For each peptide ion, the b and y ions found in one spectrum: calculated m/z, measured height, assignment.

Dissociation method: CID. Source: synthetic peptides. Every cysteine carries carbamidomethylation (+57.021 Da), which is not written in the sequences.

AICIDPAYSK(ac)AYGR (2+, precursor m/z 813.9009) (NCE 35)
BEGIN PEAKS
1054.532 [100] y9
1169.559 [55] y10
721.840 [47] y12++
573.270 [23] b5
723.378 [22] y6
345.159 [20] b3
1282.643 [18] y11
904.423 [14] b8
886.442 [10] y7
466.241 [8] y4
395.204 [7] y3
1232.598 [7] b11
1395.661 [7] b12
458.243 [6] b4
741.360 [6] b7
636.346 [5] y5
1161.561 [5] b10
957.479 [4] y8
991.455 [3] b9
1442.673 [3] y12
527.769 [2] y9++
232.140 [1] y2
585.283 [1] y10++
778.382 [1] y13++
1452.683 [1] b13
END PEAKS

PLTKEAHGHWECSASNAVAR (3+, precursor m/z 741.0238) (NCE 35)
BEGIN PEAKS
722.823 [100] y13++
1005.964 [73] y18++
723.833 [63] b12++
643.817 [57] b11++
935.436 [52] y9
891.392 [41] y16++
826.871 [33] y15++
1064.479 [32] y10
579.296 [30] b10++
617.337 [30] y6
688.374 [29] y7
802.867 [29] b14++
777.425 [26] b7
955.440 [26] y17++
988.458 [26] b18++
694.312 [23] y12++
625.783 [22] y11++
775.406 [21] y8
791.352 [20] y14++
971.506 [17] b9
1250.558 [14] y11
486.257 [12] b9++
640.366 [11] b6
767.349 [10] b13++
834.447 [10] b8
530.305 [8] y5
846.383 [8] b15++
1062.506 [8] y19++
569.329 [7] b5
903.405 [7] b16++
938.923 [7] b17++
312.192 [6] b3
1023.976 [6] b19++
309.172 [4] y6++
416.262 [4] y4
246.156 [3] y2
345.224 [3] y3
440.287 [3] b4
532.743 [2] y10++
1157.585 [2] b10
1444.639 [2] y13
211.144 [1] b2
285.168 [1] b5++
388.206 [1] y8++
417.727 [1] b8++
468.222 [1] y9++
1387.617 [1] y12
END PEAKS

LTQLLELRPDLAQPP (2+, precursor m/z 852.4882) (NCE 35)
BEGIN PEAKS
1491.853 [100] b13
794.956 [46] b14++
737.383 [37] y7
795.946 [36] y14++
967.594 [32] b8
746.430 [13] b13++
1363.794 [12] b12
525.303 [7] y5
811.492 [6] b7
893.484 [6] y8
1135.611 [6] y10
745.422 [5] y13++
1292.757 [5] b11
640.330 [4] y6
698.408 [4] b6
569.366 [3] b5
682.401 [3] b12++
1006.568 [3] y9
456.282 [2] b4
624.851 [2] y11++
681.393 [2] y12++
1064.646 [2] b9
1179.673 [2] b10
341.182 [1] y3
484.300 [1] b8++
1248.695 [1] y11
END PEAKS

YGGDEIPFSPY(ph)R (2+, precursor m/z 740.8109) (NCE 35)
BEGIN PEAKS
846.355 [100] y6
602.233 [30] y4
635.267 [30] b6
732.320 [28] b7
515.201 [13] y3
879.388 [11] b8
393.140 [10] b4
966.420 [7] b9
959.439 [6] y7
659.279 [5] y11++
1203.508 [5] y9
1306.503 [5] b11
522.183 [4] b5
418.149 [3] y2
480.223 [2] y7++
630.768 [2] y10++
749.302 [2] y5
278.114 [1] b3
423.681 [1] y6++
544.744 [1] y8++
1063.473 [1] b10
1088.481 [1] y8
END PEAKS

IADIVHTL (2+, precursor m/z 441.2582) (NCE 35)
BEGIN PEAKS
697.388 [100] y6
185.128 [33] b2
469.277 [23] y4
375.711 [21] b7++
768.425 [20] y7
413.239 [19] b4
300.155 [14] b3
582.361 [12] y5
370.208 [8] y3
750.414 [6] b7
384.716 [5] y7++
512.308 [4] b5
649.367 [4] b6
233.150 [3] y2
132.102 [2] y1
349.198 [1] y6++
END PEAKS